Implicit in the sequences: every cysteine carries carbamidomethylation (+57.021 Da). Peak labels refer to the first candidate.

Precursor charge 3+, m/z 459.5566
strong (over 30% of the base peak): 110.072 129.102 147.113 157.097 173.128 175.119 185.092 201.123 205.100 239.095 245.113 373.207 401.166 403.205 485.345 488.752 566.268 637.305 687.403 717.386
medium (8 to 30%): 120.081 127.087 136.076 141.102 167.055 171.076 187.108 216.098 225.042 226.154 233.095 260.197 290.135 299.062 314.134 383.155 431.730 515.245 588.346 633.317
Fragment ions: 175.119 -> y(1); 403.205 -> y(3); 566.268 -> y(4); 637.305 -> y(5); 488.752 -> y(7)^2+; 185.092 -> b(2); 401.166 -> b(4); 383.155 -> b(4)-18; 157.097 -> a(2); 314.134 -> PTD internal; 136.076 -> immonium Y
Rank 1: SPTDPK[+114.0429]AYNNR
Conf.: 0.99
Modified residues: a diglycine remnant of ubiquitin on K6
Elemental formula: C57H89N19O21
Calculated mass: 1375.6480 Da
Mass error: -0.1 ppm
Explained intensity: 40%
Organism: Phaffia rhodozyma
Neutral mass: 1375.648 Da

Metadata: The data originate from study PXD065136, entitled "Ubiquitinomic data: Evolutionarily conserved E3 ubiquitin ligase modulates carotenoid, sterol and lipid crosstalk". Material from Phaffia rhodozyma was analysed. Sample conditions: strain: CBS 6938; material: cells; time: 12 h culture; extract: K-ε-GG ubiquitin remnant peptide enrichment. Proteins were digested with trypsin. Instrument: Q Exactive HF-X; fragmentation: HCD.